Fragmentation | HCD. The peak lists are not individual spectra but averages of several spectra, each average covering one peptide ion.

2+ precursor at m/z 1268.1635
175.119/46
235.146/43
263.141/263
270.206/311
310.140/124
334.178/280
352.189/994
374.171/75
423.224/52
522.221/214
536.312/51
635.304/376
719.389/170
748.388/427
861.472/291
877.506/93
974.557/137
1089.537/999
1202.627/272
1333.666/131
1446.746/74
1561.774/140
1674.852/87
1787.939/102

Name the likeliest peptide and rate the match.
Q[-17.0265]TPPDLILLDLMLPGTDGLTLC[+57.0215]R
P(correct): 0.99
Not ruled out: none in contention

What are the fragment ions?
y1 +R: 175.119
y6: 719.389
y10: 1089.537
y14: 1561.774
y15 +L: 1674.852
y16 +L: 1787.939
b3 +Q[-17.0265]TP: 310.140
b5 +PD: 522.221
b6 +L: 635.304
b7 +I: 748.388
b8 +L: 861.472
b9 +L: 974.557
internal-PPDL: 423.224
internal-PPDLI: 536.312

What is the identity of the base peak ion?
m/z 1089.537 represents y10, namely the last 10 residues (PGTDGLTLCR), charge 1+.

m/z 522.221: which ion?
Assignment for m/z 522.221: b5, i.e. the first 5 residues (QTPPD), charge 1+.